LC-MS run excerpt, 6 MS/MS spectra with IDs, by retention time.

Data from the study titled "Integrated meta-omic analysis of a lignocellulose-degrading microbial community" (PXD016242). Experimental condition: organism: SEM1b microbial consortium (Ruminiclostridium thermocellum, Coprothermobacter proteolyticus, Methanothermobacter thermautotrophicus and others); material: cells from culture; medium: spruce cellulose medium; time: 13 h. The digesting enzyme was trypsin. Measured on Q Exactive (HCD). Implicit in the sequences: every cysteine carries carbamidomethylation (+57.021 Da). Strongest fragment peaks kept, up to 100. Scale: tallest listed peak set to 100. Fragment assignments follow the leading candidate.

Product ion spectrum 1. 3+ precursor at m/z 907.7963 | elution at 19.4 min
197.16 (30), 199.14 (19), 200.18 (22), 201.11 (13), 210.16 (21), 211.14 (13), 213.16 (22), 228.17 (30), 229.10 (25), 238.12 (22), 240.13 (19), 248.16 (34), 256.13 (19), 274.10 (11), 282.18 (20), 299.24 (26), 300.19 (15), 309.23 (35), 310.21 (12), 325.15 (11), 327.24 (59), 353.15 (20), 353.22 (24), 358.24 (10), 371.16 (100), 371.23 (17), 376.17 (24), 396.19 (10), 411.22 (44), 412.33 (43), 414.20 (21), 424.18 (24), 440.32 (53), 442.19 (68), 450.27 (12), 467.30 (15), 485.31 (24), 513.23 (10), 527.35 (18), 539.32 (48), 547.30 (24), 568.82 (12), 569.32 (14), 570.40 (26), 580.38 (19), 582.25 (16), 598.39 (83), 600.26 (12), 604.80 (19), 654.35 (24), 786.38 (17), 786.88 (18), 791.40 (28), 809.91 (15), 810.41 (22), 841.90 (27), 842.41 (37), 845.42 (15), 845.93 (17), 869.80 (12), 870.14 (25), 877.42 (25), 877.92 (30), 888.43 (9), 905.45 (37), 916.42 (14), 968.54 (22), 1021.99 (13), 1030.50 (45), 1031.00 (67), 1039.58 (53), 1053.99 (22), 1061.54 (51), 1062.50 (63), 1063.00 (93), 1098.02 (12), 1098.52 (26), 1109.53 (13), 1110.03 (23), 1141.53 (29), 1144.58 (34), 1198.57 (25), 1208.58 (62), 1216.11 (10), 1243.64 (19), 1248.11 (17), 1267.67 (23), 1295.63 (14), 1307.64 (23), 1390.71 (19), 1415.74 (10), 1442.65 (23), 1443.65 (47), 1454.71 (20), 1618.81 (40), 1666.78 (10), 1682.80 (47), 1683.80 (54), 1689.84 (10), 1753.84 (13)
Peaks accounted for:
- 199.14: VV internal
- 200.18: a2+
- 201.11: PM-CO internal
- 210.16: b2-H2O+
- 211.14: b2-NH3+
- 213.16: VI internal
- 228.17: b2+
- 229.10: PM internal
- 238.12: SAP-H2O internal
- 248.16: y2+
- 256.13: SAP internal
- 274.10: SAD internal
- 282.18: VIS-H2O internal
- 299.24: a3+
- 300.19: VIS internal
- 309.23: b3-H2O+
- 310.21: b3-NH3+
- 327.24: b3+
- 371.16: PSAD internal
- 371.23: VISA internal
- 376.17: PMF internal
- 411.22: y3+
- 412.33: a4+
- 440.32: b4+
- 442.19: PSADA internal
- 527.35: b5+
- 539.32: y4+
- 568.82: b12++
- 569.32: b12++ isotope
- 570.40: a6+
- 580.38: b6-H2O+
- 598.39: b6+
- 654.35: y5+
- 791.40: y6+
- 809.91: y14-CH4SO++
- 810.41: y14-CH4SO++ isotope
- 841.90: y14++
- 842.41: y14++ isotope
- 845.42: y15-CH4SO++
- 845.93: y15-CH4SO++ isotope
- 877.42: y15++
- 877.92: y15++ isotope
- 905.45: y7+
- 968.54: b10+
- 1030.50: y19-CH4SO++
- 1031.00: y19-CH4SO++ isotope
- 1039.58: b11+
- 1053.99: y19-NH3++
- 1061.54: y9+
- 1062.50: y19++
- 1063.00: y19++ isotope
- 1098.02: y20++
- 1098.52: y20++ isotope
- 1109.53: y21-CH4SO++
- 1110.03: y21-CH4SO++ isotope
- 1141.53: y21++
- 1144.58: y10-CH4SO+
- 1243.64: y11-CH4SO+
- 1267.67: b13+
- 1307.64: y11+
- 1390.71: y12-CH4SO+
- 1454.71: y12+
- 1618.81: y14-CH4SO+
- 1682.80: y14+
- 1683.80: y14+ isotope
- 1689.84: y15-CH4SO+
- 1753.84: y15+
Putative peptide: KVVISAPSADAPMFVM(+15.99)GVNHDKYTK - near certain, 99%
Calculated monoisotopic mass: 2720.3666 Da
Backbone bonds with an ion: 17 of 24
Protein: Glyceraldehyde-3-phosphate dehydrogenase (Cthe_0137, A3DBP9)
Neutral mass: 2720.367 Da
Residues whose order the peaks leave open: K1-V2, P7-D10, V15-M16, G17-V18, T24-K25

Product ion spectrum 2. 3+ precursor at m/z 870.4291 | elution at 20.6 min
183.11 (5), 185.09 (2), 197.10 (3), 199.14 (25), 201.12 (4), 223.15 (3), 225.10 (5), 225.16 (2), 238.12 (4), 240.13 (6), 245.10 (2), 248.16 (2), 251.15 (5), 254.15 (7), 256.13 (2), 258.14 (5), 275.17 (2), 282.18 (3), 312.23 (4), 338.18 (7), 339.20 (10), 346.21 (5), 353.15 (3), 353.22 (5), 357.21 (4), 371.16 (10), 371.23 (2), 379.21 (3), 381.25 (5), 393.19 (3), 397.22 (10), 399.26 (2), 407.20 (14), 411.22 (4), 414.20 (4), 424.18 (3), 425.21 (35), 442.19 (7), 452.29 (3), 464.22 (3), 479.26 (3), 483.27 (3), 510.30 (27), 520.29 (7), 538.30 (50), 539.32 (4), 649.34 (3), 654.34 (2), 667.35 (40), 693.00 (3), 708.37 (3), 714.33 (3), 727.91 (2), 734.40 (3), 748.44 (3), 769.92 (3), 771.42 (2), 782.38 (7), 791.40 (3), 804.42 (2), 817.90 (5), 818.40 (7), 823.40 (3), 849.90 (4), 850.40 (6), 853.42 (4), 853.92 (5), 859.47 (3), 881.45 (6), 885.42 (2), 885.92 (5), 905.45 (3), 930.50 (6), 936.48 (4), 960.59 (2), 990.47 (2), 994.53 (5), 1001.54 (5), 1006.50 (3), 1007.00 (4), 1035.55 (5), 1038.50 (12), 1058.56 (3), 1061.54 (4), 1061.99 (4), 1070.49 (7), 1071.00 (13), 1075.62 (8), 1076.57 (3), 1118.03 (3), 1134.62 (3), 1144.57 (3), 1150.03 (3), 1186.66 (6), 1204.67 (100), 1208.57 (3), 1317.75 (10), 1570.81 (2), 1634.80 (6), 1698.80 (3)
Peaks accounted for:
- 199.14: b2+
- 248.16: y2+
- 312.23: b3+
- 381.25: b4-H2O+
- 399.26: b4+
- 411.22: y3+
- 452.29: b5-H2O+
- 539.32: y4+
- 654.34: y5+
- 791.40: y6+
- 817.90: y14-CH4SO++
- 818.40: y14-CH4SO++ isotope
- 849.90: y14++
- 850.40: y14++ isotope
- 853.42: y15-CH4SO++
- 853.92: y15-CH4SO++ isotope
- 885.42: y15++
- 885.92: y15++ isotope
- 905.45: y7+
- 1038.50: y19-CH4SO++
- 1061.54: y9+
- 1061.99: y19-NH3++
- 1070.49: y19++
- 1071.00: y19++ isotope
- 1144.57: y10-CH4SO+
- 1208.57: y10+
- 1634.80: y14-CH4SO+
- 1698.80: y14+
Putative peptide: VVISAPSADAPM(+15.99)FVM(+15.99)GVNHDKYTK - very likely, 90%
Calculated monoisotopic mass: 2608.2665 Da
Backbone bonds with an ion: 14 of 23
Protein: Glyceraldehyde-3-phosphate dehydrogenase (Cthe_0137, A3DBP9)
Neutral mass: 2608.265 Da
Residues whose order the peaks leave open: P6-D9, P11-V14, G16-V17, T23-K24

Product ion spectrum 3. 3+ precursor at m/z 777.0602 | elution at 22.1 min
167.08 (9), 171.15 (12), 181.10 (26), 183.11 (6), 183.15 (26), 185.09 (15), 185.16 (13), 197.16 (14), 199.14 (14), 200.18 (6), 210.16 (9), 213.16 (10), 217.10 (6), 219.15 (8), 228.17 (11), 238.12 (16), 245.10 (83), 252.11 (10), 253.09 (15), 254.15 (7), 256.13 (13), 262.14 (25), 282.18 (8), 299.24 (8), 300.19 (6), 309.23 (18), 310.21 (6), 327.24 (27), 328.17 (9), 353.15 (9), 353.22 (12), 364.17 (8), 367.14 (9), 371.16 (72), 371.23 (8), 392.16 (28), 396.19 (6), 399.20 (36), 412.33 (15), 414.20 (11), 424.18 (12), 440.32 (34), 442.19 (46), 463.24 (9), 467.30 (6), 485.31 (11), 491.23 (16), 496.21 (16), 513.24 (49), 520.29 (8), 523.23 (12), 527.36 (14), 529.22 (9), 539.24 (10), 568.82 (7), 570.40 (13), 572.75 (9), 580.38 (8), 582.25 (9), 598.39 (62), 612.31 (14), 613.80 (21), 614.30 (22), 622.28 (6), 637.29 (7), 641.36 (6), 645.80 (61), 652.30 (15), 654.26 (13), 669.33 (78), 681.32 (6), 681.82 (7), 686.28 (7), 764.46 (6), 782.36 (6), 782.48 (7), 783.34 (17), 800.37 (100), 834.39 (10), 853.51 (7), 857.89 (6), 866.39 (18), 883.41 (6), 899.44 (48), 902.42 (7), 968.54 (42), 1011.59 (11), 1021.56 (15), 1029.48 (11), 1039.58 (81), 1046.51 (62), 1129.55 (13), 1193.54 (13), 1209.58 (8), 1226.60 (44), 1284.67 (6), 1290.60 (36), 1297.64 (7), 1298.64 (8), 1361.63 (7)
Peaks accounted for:
- 167.08: PS-H2O internal
- 171.15: VV-CO internal
- 185.09: PS internal
- 185.16: VI-CO internal
- 199.14: VV internal
- 200.18: a2+
- 210.16: b2-H2O+
- 213.16: VI internal
- 217.10: PM(+15.99)-CO internal
- 228.17: b2+
- 238.12: SAP-H2O internal
- 245.10: PM(+15.99) internal
- 252.11: NH internal
- 253.09: HD internal
- 256.13: SAP internal
- 262.14: y2+
- 282.18: VIS-H2O internal
- 299.24: a3+
- 300.19: VIS internal
- 309.23: b3-H2O+
- 310.21: b3-NH3+
- 327.24: b3+
- 367.14: NHD internal
- 371.16: PSAD internal
- 371.23: VISA internal
- 392.16: PM(+15.99)F internal
- 399.20: y3+
- 412.33: a4+
- 440.32: b4+
- 442.19: PSADA internal
- 491.23: PM(+15.99)FV internal
- 496.21: y4-NH3+
- 513.24: y4+
- 520.29: b11++
- 527.36: b5+
- 539.24: PSADAP internal
- 568.82: b12++
- 570.40: a6+
- 580.38: b6-H2O+
- 598.39: b6+
- 612.31: y5+
- 613.80: y11-CH4SO++
- 614.30: y11-CH4SO++ isotope
- 637.29: y11-NH3++
- 645.80: y11++
- 652.30: y6-NH3+
- 669.33: y6+
- 681.32: y12++
- 681.82: y12++ isotope
- 764.46: b8-H2O+
- 782.36: y7-H2O+
- 782.48: b8+
- 783.34: y7-NH3+
- 800.37: y7+
- 834.39: y16-CH4SO++
- 853.51: b9+
- 857.89: y16-NH3++
- 866.39: y16++
- 899.44: y8+
- 968.54: b10+
- 1011.59: a11+
- 1021.56: b11-H2O+
- 1029.48: y9-NH3+
- 1039.58: b11+
- 1046.51: y9+
- 1129.55: y10-CH4SO+
- 1193.54: y10+
- 1226.60: y11-CH4SO+
- 1290.60: y11+
- 1297.64: y12-CH4SO+
- 1298.64: y12-CH4SO+ isotope
- 1361.63: y12+
Putative peptide: KVVISAPSADAPM(+15.99)FVMGVNHDK - near certain, 99%
Calculated monoisotopic mass: 2328.1606 Da
Backbone bonds with an ion: 18 of 21
Protein: Glyceraldehyde-3-phosphate dehydrogenase (Cthe_0137, A3DBP9)
Neutral mass: 2328.159 Da
Residues whose order the peaks leave open: K1-V2, P7-S8, D21-K22

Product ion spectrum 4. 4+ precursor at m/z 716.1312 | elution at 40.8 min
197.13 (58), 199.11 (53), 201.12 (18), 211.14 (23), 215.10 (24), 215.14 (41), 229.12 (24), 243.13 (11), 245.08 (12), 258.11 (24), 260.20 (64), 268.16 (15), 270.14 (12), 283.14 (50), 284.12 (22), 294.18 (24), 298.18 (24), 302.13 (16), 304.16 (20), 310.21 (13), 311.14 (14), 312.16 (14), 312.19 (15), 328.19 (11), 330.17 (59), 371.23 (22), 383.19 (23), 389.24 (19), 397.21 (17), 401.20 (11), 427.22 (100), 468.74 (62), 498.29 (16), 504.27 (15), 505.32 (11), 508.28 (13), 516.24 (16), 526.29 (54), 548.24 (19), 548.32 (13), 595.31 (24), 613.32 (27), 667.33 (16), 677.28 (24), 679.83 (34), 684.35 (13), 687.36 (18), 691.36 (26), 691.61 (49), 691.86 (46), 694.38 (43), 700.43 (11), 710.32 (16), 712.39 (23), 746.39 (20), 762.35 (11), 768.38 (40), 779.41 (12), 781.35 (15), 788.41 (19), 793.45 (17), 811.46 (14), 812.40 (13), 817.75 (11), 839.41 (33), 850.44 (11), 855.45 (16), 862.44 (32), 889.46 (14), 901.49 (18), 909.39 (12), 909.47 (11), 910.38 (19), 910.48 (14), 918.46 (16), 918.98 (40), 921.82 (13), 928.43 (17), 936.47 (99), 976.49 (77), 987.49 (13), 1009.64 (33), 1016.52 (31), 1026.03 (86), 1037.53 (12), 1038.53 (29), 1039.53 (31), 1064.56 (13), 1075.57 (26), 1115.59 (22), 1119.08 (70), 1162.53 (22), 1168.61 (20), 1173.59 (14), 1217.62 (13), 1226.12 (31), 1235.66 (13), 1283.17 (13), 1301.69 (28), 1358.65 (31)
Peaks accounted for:
- 197.13: b2+
- 199.11: PT internal
- 201.12: LD-CO internal
- 215.10: DV internal
- 215.14: TL internal
- 229.12: LD internal
- 243.13: LE internal
- 245.08: DE internal
- 260.20: y2+
- 270.14: PAT internal
- 284.12: DVS-H2O internal
- 294.18: PTL-H2O internal
- 298.18: b3+
- 302.13: DVS internal
- 312.16: TLD-H2O internal
- 312.19: PTL internal
- 328.19: LDV internal
- 330.17: TLD internal
- 371.23: y3-H2O+
- 389.24: y3+
- 401.20: DVSV internal
- 427.22: PTLD internal
- 468.74: y8++
- 498.29: a5+
- 504.27: y4+
- 508.28: b5-H2O+
- 526.29: b5+
- 548.24: PATYD internal
- 613.32: PTLDVS internal
- 667.33: y5+
- 677.28: PATYDE internal
- 684.35: y17+++
- 691.36: y24++++
- 691.61: y24++++ isotope
- 691.86: y24++++ 2nd isotope
- 694.38: b7-H2O+
- 712.39: b7+
- 746.39: y19+++
- 768.38: y6+
- 779.41: y20+++
- 793.45: b8-H2O+
- 811.46: b8+
- 817.75: y21+++
- 839.41: y7+
- 855.45: y22+++
- 862.44: y14++
- 918.46: y8-H2O+
- 918.98: y15++
- 936.47: y8+
- 976.49: y16++
- 1026.03: y17++
- 1064.56: y9+
- 1119.08: y19++
- 1168.61: y20++
- 1226.12: y21++
Putative peptide: VPTLDVSVVDLTCRLEKPATYDEIK - near certain, 99%
Calculated monoisotopic mass: 2860.4892 Da
Backbone bonds with an ion: 19 of 24
Protein: Glyceraldehyde-3-phosphate dehydrogenase (Cthe_0137, A3DBP9)
Neutral mass: 2860.496 Da
Residues whose order the peaks leave open: T12-E16, I24-K25

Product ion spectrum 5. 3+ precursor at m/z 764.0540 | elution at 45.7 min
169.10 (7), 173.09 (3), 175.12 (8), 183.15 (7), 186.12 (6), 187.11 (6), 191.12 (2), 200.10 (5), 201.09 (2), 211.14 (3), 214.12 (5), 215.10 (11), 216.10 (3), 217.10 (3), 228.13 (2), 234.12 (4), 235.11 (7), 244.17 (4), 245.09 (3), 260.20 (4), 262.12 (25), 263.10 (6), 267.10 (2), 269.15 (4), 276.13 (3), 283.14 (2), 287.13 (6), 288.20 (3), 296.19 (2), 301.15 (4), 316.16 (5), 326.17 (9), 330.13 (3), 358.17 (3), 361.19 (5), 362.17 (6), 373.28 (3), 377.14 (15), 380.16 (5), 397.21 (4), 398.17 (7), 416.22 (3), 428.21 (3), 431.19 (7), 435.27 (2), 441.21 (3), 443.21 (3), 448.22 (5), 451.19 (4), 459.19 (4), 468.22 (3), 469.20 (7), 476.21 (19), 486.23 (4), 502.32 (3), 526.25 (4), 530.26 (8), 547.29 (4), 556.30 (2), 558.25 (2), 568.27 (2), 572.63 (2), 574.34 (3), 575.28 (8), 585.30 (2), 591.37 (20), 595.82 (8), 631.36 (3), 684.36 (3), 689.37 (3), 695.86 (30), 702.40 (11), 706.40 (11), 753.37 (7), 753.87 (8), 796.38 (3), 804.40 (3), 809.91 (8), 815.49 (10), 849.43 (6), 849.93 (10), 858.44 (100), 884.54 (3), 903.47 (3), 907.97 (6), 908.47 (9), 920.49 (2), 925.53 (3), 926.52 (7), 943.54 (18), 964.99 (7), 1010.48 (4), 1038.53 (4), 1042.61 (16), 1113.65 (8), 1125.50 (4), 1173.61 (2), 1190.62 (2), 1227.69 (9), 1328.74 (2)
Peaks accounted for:
- 173.09: AE-CO internal
- 175.12: y1+
- 183.15: PL-CO internal
- 186.12: NV-CO internal
- 187.11: a2+
- 201.09: AE internal
- 211.14: PL internal
- 214.12: NV internal
- 215.10: b2+
- 234.12: FN-CO internal
- 235.11: DF-CO internal
- 262.12: FN internal
- 263.10: DF internal
- 288.20: y2+
- 296.19: y4++
- 326.17: PLD internal
- 330.13: VDD internal
- 361.19: FNV internal
- 362.17: b3+
- 377.14: DFN internal
- 397.21: PLDA internal
- 428.21: NVVD internal
- 448.22: a4+
- 459.19: b4-NH3+
- 476.21: b4+
- 526.25: PLDAE internal
- 547.29: a5+
- 558.25: b5-NH3+
- 574.34: y4-NH3+
- 575.28: b5+
- 591.37: y4+
- 595.82: y10++
- 689.37: y5-NH3+
- 695.86: y12++
- 706.40: y5+
- 753.37: y13++
- 753.87: y13++ isotope
- 804.40: y6-NH3+
- 809.91: y14++
- 849.43: y15-H2O++
- 849.93: y15-NH3++
- 858.44: y15++
- 903.47: y7-NH3+
- 907.97: y16++
- 908.47: y16++ isotope
- 920.49: y7+
- 964.99: y17++
- 1038.53: y18++
- 1173.61: y10-NH3+
- 1190.62: y10+
Putative peptide: VDFNVPLDAEGNVVDDFRIR - near certain, 99%
Calculated monoisotopic mass: 2289.1390 Da
Backbone bonds with an ion: 13 of 19
Protein: Phosphoglycerate kinase (pgk, B5Y8I0)
Neutral mass: 2289.140 Da
Residues whose order the peaks leave open: V1-D2, A9-E10, G11-V13, V14-D15, F17-R18
Apparently also in the isolation window: GAATNAVQIAEELIK/2 at m/z 764.42, with b3+ 200.10, y2+ 260.20, b4+ 301.15, y3+ 373.28, b6+ 486.23, y4+ 502.32, b7+ 585.30, y5+ 631.36, y6+ 702.40, y7+ 815.49, y8+ 943.54, y9+ 1042.61, y10+ 1113.65, y11+ 1227.69, y12+ 1328.74

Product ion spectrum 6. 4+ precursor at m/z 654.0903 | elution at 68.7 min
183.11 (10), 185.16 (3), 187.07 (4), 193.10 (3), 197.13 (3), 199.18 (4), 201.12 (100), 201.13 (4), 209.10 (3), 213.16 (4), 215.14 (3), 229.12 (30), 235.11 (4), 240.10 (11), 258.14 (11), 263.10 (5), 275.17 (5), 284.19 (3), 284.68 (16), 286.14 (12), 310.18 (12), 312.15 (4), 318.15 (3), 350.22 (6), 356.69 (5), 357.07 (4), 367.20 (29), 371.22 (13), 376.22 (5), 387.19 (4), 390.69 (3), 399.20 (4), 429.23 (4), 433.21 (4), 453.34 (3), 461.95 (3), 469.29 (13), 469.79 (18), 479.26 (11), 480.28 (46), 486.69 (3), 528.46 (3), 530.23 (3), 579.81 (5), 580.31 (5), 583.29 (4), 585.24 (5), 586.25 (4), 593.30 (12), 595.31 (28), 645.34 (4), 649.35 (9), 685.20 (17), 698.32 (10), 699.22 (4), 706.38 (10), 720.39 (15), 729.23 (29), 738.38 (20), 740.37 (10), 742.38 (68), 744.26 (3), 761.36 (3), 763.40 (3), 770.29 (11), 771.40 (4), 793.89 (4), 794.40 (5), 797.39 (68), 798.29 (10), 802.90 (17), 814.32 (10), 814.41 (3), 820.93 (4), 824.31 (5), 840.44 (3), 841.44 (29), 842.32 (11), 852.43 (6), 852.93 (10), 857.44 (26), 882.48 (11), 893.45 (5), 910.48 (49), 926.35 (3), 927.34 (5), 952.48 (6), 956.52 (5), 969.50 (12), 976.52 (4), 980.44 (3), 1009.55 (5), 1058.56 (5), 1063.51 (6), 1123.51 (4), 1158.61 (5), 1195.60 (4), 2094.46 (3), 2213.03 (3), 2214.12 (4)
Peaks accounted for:
- 185.16: a2+
- 213.16: b2+
- 258.14: y2-NH3+
- 275.17: y2+
- 286.14: VEG internal
- 318.15: GLM(+15.99) internal
- 350.22: b3+
- 376.22: y3+
- 390.69: b7-NH3++
- 399.20: b7++
- 429.23: y8++
- 479.26: b4+
- 579.81: y11++
- 580.31: y11++ isotope
- 593.30: b5+
- 649.35: y6+
- 706.38: y14-CH4SO++
- 720.39: y7+
- 738.38: y14++
- 740.37: b6+
- 793.89: y15-H2O++
- 794.40: y15-H2O++ isotope
- 797.39: b7+
- 802.90: y15++
- 852.43: y16++
- 852.93: y16++ isotope
- 857.44: y8+
- 882.48: a8+
- 893.45: b8-NH3+
- 910.48: b8+
- 956.52: y9+
- 1009.55: b9+
- 1158.61: y11+
- 1195.60: b11+
Putative peptide: VIHENFGIVEGLM(+15.99)TTVHATTATQK - near certain, 99%
Calculated monoisotopic mass: 2612.3268 Da
Backbone bonds with an ion: 17 of 23
Protein: Glyceraldehyde-3-phosphate dehydrogenase (Cthe_0137, A3DBP9)
Neutral mass: 2612.332 Da
Residues whose order the peaks leave open: V1-I2, L12-M13, T19-A21, Q23-K24